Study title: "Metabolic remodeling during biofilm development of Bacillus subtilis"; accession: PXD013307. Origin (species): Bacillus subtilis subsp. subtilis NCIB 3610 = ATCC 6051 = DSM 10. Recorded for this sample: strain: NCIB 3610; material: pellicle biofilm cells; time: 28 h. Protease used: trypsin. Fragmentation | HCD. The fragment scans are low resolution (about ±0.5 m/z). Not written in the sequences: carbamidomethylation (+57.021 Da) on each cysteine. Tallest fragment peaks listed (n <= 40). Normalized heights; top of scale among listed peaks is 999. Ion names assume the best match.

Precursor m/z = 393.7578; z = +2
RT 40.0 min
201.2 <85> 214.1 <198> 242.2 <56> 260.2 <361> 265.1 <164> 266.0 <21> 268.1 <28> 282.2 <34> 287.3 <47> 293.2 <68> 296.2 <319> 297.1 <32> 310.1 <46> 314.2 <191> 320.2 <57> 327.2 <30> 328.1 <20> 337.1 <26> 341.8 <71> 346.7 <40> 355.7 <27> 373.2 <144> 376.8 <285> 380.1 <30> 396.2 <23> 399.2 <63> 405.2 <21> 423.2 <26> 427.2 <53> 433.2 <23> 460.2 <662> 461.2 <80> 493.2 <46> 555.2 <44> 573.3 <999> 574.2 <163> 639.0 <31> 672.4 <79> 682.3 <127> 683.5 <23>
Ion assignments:
  260.2 y2
  373.2 y3
  460.2 y4
  573.3 y5
  672.4 y6
  214.1 b2
  327.2 b3
  242.2 y2-H2O
  555.2 y5-H2O
  310.1 b3-NH3
  396.2 b4-H2O
  461.2 y4 M+1
  574.2 y5 M+1
What it could be:
  NVISLLK | 0.99
Elemental formula: C36H67N9O10
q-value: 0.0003
Source protein: Plipastatin synthase subunit B (ppsB, P39846)
Protein positions: 1664-1670
Protein's organism: Bacillus subtilis
Observed mass: 785.501 Da
Residues whose order the peaks leave open: L6-K7